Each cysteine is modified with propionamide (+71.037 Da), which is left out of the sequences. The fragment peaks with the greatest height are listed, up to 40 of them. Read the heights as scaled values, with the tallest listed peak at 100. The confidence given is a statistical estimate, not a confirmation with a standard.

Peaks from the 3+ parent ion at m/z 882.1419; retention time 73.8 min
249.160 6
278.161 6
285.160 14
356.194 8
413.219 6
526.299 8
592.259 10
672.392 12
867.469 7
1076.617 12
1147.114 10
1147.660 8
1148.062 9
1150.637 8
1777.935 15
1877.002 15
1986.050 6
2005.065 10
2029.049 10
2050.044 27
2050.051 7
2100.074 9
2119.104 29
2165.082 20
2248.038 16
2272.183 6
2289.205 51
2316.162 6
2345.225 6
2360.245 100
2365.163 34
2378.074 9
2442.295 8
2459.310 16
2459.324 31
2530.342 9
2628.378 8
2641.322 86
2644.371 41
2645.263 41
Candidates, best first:
  NAVAGLNQVNNQGLTPLHLACQLGK (fairly confident, 90%)
PTMs: only the fixed ones
Precursor error: +4.7 ppm
Intensity explained: 44%
Backbone bonds with an ion: 10 of 24
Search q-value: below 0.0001
Protein: 85/88 kDa calcium-independent phospholipase A2 (PLA2G6, O60733)
Residues: 208-232
Species: Homo sapiens
Explained peaks: 285.16 (b(3)); 356.19 (b(4)); 413.22 (b(5)); 526.30 (b(6)); 867.47 (b(9)); 1150.64 (y(10)); 1777.94 (y(16)); 1877.00 (y(17)); 2005.07 (y(18)); 2119.10 (y(19)); 2272.18 (y(21)-17); 2289.21 (y(21)); 2360.25 (y(22)); 2442.30 (y(23)-17); 2459.32 (y(23)); 2530.34 (y(24))

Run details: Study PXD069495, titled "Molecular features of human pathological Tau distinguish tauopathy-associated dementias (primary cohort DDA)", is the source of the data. The sample was prepared from Homo sapiens. Recorded for this sample: material: cerebral cortex; clinical group: chronic traumatic encephalopathy; extract: sarkosyl-insoluble fraction. Enzymatic digestion was performed using trypsin. MS/MS acquired on timsTOF Pro.